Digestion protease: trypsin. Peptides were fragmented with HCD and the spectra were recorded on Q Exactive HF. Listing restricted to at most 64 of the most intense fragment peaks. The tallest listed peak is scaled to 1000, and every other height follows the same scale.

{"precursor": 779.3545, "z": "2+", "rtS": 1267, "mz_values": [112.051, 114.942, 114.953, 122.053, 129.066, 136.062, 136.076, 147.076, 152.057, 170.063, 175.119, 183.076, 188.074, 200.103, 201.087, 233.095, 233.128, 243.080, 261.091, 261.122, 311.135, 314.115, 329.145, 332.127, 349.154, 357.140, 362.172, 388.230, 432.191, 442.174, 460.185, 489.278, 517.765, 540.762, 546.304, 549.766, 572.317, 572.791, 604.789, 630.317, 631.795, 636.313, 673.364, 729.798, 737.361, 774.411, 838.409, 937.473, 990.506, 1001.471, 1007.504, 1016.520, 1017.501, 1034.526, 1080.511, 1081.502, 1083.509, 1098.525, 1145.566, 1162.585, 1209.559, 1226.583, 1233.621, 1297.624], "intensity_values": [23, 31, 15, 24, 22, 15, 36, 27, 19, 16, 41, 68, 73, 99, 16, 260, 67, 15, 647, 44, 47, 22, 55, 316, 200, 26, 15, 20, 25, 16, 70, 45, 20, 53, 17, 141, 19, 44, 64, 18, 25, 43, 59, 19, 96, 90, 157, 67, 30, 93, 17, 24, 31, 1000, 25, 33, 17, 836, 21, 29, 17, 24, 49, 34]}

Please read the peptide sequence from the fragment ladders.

The neutral mass is 1556.694 Da for the 2+ precursor at m/z 779.3545.

The y series is read from the C-terminus and starts from water plus a proton (19.018):
y1 175.119: +156.101 = R
y3 388.230: +213.111 = a mass that would fit G + R, or N + V
y4 489.278: +101.048 = T
y5 636.313: +147.035 = M(+15.99)
y6 737.361: +101.048 = T
y7 838.409: +101.048 = T
y8 1001.471: +163.062 = Y
y9 1098.525: +97.054 = P
y10 1226.583: +128.058 = Q
y11 1297.624: +71.041 = A
Subtract the last y ion from the whole peptide (MH+): 260.08 = a mass that would fit E + M

b ions read from the N-terminal end; the starting point is a proton (1.007):
b2 261.091: +260.084 = a mass that would fit E + M
b3 332.127: +71.036 = A
b4 460.185: +128.058 = Q

Sequence with mass gaps: <gap 260.084>AQPYTTM(ox)T<gap 213.111>R.

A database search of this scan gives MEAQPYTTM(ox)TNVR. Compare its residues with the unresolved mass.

Gap 260.084 -> ME (260.083)
Gap 213.111 -> NV (213.111)
The peptide's calculated mass is 1556.696 Da.

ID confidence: 99%
Peak annotations:
- Imm-Y, 136.076
- y1, 175.119
- internal EA-H2O, 183.076
- internal AQ, 200.103
- internal EA, 201.087
- a2, 233.095
- internal PY-CO, 233.128
- b2-H2O, 243.080
- b2, 261.091
- internal PY, 261.122
- internal EAQ-H2O, 311.135
- b3-H2O, 314.115
- internal EAQ, 329.145
- b3, 332.127
- internal PYT, 362.172
- y3, 388.230
- a4, 432.191
- b4-H2O, 442.174
- b4, 460.185
- y4, 489.278
- y9-CH4SO++, 517.765
- y9-H2O++, 540.762
- y9++, 549.766
- y5-CH4SO, 572.317
- y10-H2O++, 604.789
- y5, 636.313
- y6-CH4SO, 673.364
- y6, 737.361
- y7-CH4SO, 774.411
- y7, 838.409
- y8-CH4SO, 937.473
- y8, 1001.471
- y9-CH4SO, 1034.526
- y9-H2O, 1080.511
- y9-NH3, 1081.502
- y9, 1098.525
- y10-CH4SO, 1162.585
- y10-NH3, 1209.559
- y10, 1226.583
- y11-CH4SO, 1233.621
- y11, 1297.624